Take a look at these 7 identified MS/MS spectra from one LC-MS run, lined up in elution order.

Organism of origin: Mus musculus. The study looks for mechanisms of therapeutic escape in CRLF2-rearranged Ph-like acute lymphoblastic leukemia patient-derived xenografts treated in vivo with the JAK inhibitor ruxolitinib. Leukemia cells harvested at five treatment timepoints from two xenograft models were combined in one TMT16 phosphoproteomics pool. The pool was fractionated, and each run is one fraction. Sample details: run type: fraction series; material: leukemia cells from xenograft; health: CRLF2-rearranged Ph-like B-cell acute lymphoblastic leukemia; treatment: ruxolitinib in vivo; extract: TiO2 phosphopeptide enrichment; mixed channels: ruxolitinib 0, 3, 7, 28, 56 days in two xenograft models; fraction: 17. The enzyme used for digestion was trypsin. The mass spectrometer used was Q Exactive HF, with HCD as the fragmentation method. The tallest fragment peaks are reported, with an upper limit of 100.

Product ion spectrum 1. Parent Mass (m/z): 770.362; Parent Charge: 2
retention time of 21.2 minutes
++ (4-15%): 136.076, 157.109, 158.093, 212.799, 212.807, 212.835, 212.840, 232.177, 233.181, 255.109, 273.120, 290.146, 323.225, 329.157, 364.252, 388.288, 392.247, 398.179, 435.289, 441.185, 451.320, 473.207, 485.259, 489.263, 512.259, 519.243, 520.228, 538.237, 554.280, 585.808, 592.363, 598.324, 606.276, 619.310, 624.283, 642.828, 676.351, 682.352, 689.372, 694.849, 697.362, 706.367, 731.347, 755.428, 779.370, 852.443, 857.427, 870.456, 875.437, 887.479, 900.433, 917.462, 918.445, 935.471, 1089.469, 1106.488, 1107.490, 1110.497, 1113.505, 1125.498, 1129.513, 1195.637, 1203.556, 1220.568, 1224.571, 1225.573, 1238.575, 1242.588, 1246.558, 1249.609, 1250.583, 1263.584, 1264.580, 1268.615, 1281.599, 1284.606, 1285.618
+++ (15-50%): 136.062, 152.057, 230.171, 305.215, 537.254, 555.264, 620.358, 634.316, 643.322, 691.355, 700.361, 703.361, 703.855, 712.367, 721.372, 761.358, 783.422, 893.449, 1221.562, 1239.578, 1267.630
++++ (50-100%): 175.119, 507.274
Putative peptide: (tmtpro)-SDLYSS(ph)GRDR
Confidence: 90%
Could also be: (tmtpro)-SDLYS(ph)SGRDR [5%]
Chemical formula: C54[13C]7H100N17[15N]2O25P
Theoretical neutral mass: 1538.7051 Da
Peak identities under the best match: 136.076 immonium Y | 157.109 y1-H2O | 158.093 y1-NH3 | 175.119 y1 | 273.120 y2-NH3 | 290.146 y2 | 305.215 whole tag | 329.157 internal-GRD | 364.252 a1 | 392.247 b1 | 485.259 y4-H2O | 489.263 b2-H2O | 507.274 b2 | 592.363 a3 | 620.358 b3 | 634.316 b9-H3PO4++ | 721.372 p-H3PO4++ | 755.428 a4 | 761.358 p-H2O++ | 783.422 b4 | 852.443 b5-H2O | 870.456 b5 | 935.471 y8-H3PO4 | 1250.583 b8 | 1267.630 b9-H3PO4

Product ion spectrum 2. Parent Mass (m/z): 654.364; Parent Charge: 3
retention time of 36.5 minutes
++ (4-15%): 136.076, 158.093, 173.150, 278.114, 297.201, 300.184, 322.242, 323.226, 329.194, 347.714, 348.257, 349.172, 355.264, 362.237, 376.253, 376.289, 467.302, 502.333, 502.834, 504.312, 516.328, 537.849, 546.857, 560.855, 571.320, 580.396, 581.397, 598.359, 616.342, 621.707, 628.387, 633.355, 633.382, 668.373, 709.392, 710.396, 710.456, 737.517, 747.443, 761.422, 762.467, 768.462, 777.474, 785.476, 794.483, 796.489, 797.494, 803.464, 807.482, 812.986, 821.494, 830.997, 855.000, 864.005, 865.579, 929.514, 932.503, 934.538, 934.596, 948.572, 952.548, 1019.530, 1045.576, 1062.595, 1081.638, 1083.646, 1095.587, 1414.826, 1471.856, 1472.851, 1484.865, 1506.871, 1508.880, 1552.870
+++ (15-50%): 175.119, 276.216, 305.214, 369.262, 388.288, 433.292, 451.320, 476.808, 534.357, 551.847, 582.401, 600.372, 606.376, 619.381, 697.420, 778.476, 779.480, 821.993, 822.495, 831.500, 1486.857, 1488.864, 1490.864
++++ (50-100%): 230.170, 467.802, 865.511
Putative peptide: (tmtpro)-K(tmtpro)QS(ph)PAYM(ox)K(tmtpro)
Confidence: 99%
Chemical formula: C66[13C]21H145N14[15N]6O25PS
Theoretical neutral mass: 1960.0675 Da
Protein: Zinc finger protein Helios (Ikzf2, P81183)
Residues: 431-438
Peak identities: 136.076 immonium Y | 305.214 whole tag | 369.262 b1++ | 433.292 b2++ | 451.320 y1 | 467.802 b3-H3PO4++ | 516.328 b4-H3PO4++ | 534.357 y2-CH4SO | 551.847 b5-H3PO4++ | 598.359 y2 | 621.707 p-H3PO4+++ | 633.382 b6-H3PO4++ | 697.420 y3-CH4SO | 737.517 b1 | 761.422 y3 | 768.462 y4-CH4SO | 865.511 y5-CH4SO | 865.579 b2 | 929.514 y5 | 934.596 b3-H3PO4

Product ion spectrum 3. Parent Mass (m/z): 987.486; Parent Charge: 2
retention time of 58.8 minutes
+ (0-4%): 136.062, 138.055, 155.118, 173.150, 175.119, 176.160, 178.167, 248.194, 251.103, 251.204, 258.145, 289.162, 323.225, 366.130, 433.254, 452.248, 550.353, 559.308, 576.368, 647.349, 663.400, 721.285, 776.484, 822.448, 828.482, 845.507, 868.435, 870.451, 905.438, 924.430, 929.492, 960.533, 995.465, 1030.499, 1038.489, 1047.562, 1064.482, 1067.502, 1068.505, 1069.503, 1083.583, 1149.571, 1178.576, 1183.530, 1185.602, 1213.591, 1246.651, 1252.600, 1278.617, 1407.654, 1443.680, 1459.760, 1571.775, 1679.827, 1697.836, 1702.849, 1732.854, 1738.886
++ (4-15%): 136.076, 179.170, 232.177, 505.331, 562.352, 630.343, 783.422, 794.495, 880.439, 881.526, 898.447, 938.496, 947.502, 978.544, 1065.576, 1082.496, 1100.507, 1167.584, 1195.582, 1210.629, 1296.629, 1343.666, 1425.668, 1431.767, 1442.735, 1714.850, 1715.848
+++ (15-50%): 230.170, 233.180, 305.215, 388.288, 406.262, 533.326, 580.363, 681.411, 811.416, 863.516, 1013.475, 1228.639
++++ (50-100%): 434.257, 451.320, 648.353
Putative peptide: (tmtpro)-EVDYSDS(ph)LTEK(tmtpro)
Confidence: 95%
Chemical formula: C70[13C]14H135N14[15N]4O33P
Theoretical neutral mass: 1972.9528 Da
Protein: SWI/SNF-related matrix-associated actin-dependent regulator of chromatin subfamily A member 4 (Smarca4, Q3TKT4)
Residues: 1343-1353
Peak identities: 136.076 immonium Y | 251.103 internal-YS | 305.215 whole tag | 366.130 internal-DYS | 406.262 a1 | 434.257 b1 | 451.320 y1 | 505.331 a2 | 533.326 b2 | 562.352 y2-H2O | 580.363 y2 | 630.343 b3-H2O | 648.353 b3 | 663.400 y3-H2O | 681.411 y3 | 776.484 y4-H2O | 783.422 a4 | 794.495 y4 | 811.416 b4 | 863.516 y5-H3PO4 | 870.451 a5 | 880.439 b5-H2O | 898.447 b5 | 938.496 p-H3PO4++ | 978.544 y6-H3PO4 | 995.465 b6-H2O | 1013.475 b6 | 1065.576 y7-H3PO4 | 1082.496 b7-H3PO4 | 1195.582 b8-H3PO4 | 1228.639 y8-H3PO4 | 1296.629 b9-H3PO4 | 1343.666 y9-H3PO4 | 1425.668 b10-H3PO4 | 1442.735 y10-H3PO4

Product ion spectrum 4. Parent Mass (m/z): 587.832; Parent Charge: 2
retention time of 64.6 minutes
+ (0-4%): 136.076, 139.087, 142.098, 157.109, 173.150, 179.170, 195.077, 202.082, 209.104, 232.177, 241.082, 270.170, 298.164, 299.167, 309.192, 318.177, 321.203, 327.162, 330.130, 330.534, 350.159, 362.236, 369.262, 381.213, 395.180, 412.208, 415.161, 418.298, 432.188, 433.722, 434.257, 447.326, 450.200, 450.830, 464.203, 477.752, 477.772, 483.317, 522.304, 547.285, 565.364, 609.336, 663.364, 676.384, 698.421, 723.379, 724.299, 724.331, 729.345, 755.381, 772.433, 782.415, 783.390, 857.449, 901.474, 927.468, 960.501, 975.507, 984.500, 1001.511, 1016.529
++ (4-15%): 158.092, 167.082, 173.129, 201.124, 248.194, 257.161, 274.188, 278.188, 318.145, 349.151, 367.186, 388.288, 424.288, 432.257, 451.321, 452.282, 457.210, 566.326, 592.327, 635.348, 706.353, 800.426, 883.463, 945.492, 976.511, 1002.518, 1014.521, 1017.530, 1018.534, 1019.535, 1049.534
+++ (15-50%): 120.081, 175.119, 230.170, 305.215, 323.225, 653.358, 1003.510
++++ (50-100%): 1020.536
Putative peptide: (tmtpro)-FNSFTVR
Confidence: 99%
Chemical formula: C48[13C]7H84N12[15N]2O14
Theoretical neutral mass: 1173.6467 Da
Protein: Chymotrypsinogen B (Ctrb1, Q9CR35)
Residues: 112-118
Peak identities: 120.081 immonium F | 157.109 y1-H2O | 158.092 y1-NH3 | 175.119 y1 | 257.161 y2-NH3 | 274.188 y2 | 305.215 whole tag | 349.151 internal-NSF | 424.288 a1 | 450.200 internal-NSFT | 452.282 b1 | 522.304 y4 | 566.326 b2 | 609.336 y5 | 635.348 b3-H2O | 653.358 b3 | 706.353 y6-NH3 | 723.379 y6 | 772.433 a4 | 782.415 b4-H2O | 800.426 b4 | 883.463 b5-H2O | 901.474 b5

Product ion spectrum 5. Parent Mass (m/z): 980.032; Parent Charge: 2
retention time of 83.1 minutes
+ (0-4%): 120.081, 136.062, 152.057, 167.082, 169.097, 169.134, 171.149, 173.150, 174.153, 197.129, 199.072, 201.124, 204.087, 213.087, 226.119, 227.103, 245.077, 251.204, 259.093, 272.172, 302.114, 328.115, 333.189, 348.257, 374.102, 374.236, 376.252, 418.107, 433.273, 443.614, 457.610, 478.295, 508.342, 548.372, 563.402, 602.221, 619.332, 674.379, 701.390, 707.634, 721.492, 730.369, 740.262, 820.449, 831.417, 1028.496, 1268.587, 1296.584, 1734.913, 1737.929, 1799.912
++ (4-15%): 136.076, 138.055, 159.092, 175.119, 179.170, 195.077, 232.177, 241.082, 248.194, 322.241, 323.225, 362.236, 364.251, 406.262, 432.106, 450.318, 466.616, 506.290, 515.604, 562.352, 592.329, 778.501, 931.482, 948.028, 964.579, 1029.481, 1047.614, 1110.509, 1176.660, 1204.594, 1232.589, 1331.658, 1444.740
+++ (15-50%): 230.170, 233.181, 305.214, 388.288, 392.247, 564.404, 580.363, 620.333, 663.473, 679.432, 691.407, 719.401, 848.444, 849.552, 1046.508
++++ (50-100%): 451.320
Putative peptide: (tmtpro)-SNNVEM(ox)DWVLK(tmtpro)
Confidence: 99%
Chemical formula: C74[13C]14H141N17[15N]4O26S
Theoretical neutral mass: 1958.0428 Da
Protein: Heterogeneous nuclear ribonucleoprotein H (Hnrnph1, O35737)
Residues: 88-98
Peak identities: 159.092 immonium W | 305.214 whole tag | 364.251 a1 | 392.247 b1 | 451.320 y1 | 478.295 a2 | 506.290 b2 | 564.404 y2 | 620.333 b3 | 663.473 y3 | 691.407 a4 | 701.390 b4-H2O | 719.401 b4 | 820.449 a5 | 831.417 b5-NH3 | 848.444 b5 | 849.552 y4 | 931.482 b6-CH4SO | 948.028 p-CH4SO++ | 964.579 y5 | 1046.508 b7-CH4SO | 1047.614 y6-CH4SO | 1110.509 b7 | 1176.660 y7-CH4SO | 1232.589 b8-CH4SO | 1268.587 a8 | 1296.584 b8 | 1331.658 b9-CH4SO | 1444.740 b10-CH4SO

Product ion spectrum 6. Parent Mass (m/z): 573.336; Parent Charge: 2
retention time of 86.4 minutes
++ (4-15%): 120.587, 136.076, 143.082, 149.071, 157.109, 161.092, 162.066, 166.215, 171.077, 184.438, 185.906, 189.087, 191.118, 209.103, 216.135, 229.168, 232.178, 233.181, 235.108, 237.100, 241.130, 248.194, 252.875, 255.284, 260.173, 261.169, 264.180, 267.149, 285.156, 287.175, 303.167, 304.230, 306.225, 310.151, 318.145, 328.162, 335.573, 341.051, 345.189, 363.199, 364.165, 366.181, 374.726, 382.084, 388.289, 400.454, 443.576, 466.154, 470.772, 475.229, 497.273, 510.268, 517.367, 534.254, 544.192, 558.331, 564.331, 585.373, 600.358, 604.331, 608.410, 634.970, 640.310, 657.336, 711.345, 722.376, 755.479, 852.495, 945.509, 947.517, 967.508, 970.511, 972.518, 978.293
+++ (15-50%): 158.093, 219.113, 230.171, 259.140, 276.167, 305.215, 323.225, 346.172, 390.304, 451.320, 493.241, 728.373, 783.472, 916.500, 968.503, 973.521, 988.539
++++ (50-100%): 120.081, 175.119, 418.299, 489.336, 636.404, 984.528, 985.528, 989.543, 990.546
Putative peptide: (tmtpro)-IAFFSTR
Confidence: 98%
Chemical formula: C48[13C]7H85N11[15N]2O13
Theoretical neutral mass: 1144.6565 Da
Protein: Histone-lysine N-methyltransferase EHMT1 (Ehmt1, Q5DW34)
Residues: 1222-1228
Peak identities: 120.081 immonium F | 157.109 y1-H2O | 158.093 y1-NH3 | 161.092 internal-ST-CO | 171.077 internal-ST-H2O | 175.119 y1 | 189.087 internal-ST | 191.118 internal-AF-CO | 219.113 internal-AF | 235.108 internal-FS | 259.140 y2-NH3 | 276.167 y2 | 305.215 whole tag | 345.189 y3-H2O | 346.172 y3-NH3 | 363.199 y3 | 366.181 internal-AFF | 390.304 a1 | 418.299 b1 | 489.336 b2 | 493.241 y4-NH3 | 510.268 y4 | 564.331 p-H2O++ | 608.410 a3 | 636.404 b3 | 640.310 y5-NH3 | 657.336 y5 | 711.345 y6-NH3 | 728.373 y6 | 755.479 a4 | 783.472 b4 | 852.495 b5-H2O

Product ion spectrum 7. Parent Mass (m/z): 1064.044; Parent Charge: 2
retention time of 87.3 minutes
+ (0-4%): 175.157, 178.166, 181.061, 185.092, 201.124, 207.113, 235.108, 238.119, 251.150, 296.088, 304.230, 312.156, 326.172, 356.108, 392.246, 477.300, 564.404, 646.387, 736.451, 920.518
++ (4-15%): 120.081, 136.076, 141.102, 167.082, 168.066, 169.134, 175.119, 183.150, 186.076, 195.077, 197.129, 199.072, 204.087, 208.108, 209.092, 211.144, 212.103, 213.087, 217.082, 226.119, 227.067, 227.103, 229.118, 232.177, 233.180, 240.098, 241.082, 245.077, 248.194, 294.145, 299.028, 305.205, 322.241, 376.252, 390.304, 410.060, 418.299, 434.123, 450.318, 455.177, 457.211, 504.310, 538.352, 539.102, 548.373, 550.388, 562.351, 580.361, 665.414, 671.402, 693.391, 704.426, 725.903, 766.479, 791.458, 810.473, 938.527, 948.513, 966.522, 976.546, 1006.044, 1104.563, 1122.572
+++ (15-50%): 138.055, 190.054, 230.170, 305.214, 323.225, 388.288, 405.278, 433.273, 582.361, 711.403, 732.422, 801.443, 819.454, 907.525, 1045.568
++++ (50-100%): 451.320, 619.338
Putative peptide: (tmtpro)-QADLSFSS(ph)PVEMK(tmtpro)
Confidence: 95%
Chemical formula: C78[13C]14H150N17[15N]4O31PS
Theoretical neutral mass: 2126.0616 Da
Protein: Heterogeneous nuclear ribonucleoproteins C1/C2 (Hnrnpc, Q9Z204)
Residues: 225-237
Peak identities: 120.081 immonium F | 169.134 internal-PV-CO | 197.129 internal-PV | 201.124 internal-LS | 207.113 internal-SF-CO | 229.118 internal-DL | 235.108 internal-SF | 305.214 whole tag | 326.172 internal-PVE | 405.278 a1 | 433.273 b1 | 451.320 y1 | 457.211 internal-PVEM | 504.310 b2 | 582.361 y2 | 619.338 b3 | 693.391 y3-H2O | 704.426 a4 | 711.403 y3 | 732.422 b4 | 791.458 a5 | 801.443 b5-H2O | 810.473 y4 | 819.454 b5 | 907.525 y5 | 938.527 a6 | 948.513 b6-H2O | 966.522 b6 | 976.546 y6-H3PO4 | 1122.572 b8-H3PO4